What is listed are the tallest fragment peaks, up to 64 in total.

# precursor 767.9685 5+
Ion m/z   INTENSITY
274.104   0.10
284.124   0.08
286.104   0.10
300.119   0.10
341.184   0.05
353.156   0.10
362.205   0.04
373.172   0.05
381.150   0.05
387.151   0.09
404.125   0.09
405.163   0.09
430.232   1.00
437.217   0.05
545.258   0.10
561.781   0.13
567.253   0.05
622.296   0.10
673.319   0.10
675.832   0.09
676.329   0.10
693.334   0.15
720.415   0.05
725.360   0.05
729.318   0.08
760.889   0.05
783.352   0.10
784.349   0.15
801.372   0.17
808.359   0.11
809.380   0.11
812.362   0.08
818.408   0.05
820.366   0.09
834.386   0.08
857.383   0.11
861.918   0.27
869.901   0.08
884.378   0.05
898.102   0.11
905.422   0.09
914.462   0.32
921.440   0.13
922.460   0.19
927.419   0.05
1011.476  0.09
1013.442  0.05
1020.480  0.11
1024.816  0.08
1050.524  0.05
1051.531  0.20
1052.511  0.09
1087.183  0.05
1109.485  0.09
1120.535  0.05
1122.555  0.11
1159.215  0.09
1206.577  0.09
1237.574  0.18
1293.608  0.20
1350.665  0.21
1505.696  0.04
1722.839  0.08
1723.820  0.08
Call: LFTSESVGEGHPDKIC(+57.02)DQISDAVLDAHLQQDPDAK
Probability: 90%
Elemental formula: C163H255N45O60S | Error: +1.4 ppm | Share of listed intensity explained: 60% | Source protein: S-adenosylmethionine synthase isoform type-2 (MAT2A, P31153) | Precursor neutral mass: 3834.806 Da | Residues whose order the peaks leave open: L1-T3, S4-V7, G8-H11, P12-I19, P32-K35
Peak identities:
430.232	y4
545.258	y5
673.319	y6
801.372	y7
914.462	y8
1051.531	y9
1122.555	y10
561.781	y10^2
1237.574	y11
1350.665	y12
675.832	y12^2
725.360	y13^2
760.889	y14^2
818.408	y15^2
1722.839	y16
861.918	y16^2
898.102	y24^3
1024.816	y28^3
362.205	b3
905.422	b25^3
783.352	y7-H2O
784.349	y7-NH3
274.104	SDA internal
284.124	PDA internal
341.184	PDK internal
373.172	ESVG internal
381.150	GEGH internal
404.125	C(+57.02)DQ internal
405.163	TSES internal
437.217	LDAH internal
676.329	y12^2 M+1

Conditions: The origin of the sample is Homo sapiens. The sample: material: cultured colon cancer cells; method: Q Exactive LC-MS/MS. Fragmentation was carried out by HCD.